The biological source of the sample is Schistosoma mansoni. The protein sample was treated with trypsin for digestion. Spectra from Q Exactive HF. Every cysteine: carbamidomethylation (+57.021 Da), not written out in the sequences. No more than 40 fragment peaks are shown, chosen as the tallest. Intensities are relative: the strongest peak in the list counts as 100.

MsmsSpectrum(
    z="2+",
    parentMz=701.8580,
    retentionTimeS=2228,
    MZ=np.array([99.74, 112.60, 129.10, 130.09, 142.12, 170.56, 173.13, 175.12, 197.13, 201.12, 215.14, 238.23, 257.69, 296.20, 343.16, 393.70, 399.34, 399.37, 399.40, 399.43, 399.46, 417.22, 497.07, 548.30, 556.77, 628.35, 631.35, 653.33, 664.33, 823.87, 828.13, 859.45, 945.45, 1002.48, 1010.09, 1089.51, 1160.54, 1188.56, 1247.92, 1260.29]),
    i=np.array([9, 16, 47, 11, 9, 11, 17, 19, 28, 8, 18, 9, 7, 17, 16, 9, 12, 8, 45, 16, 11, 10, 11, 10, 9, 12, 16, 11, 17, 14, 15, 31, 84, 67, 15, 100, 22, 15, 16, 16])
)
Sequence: LTVSGPGCTLQNR (confidence 0.99)
Mods: only the fixed ones | Calculated monoisotopic mass: 1401.7034 Da | Mass error: -1.4 ppm | Bond coverage: 7 of 12 | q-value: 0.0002 | Precursor neutral mass: 1401.701 Da | Stretches of unproven order: L1-T2, P6-C8, T9-L10, Q11-N12
Labelled peaks:
1089.51  y10
945.45  y8
1002.48  y9
197.13  b2-H2O
175.12  y1
215.14  b2
296.20  b3-H2O
173.13  internal TV-CO
631.35  y5
417.22  y3
201.12  internal TV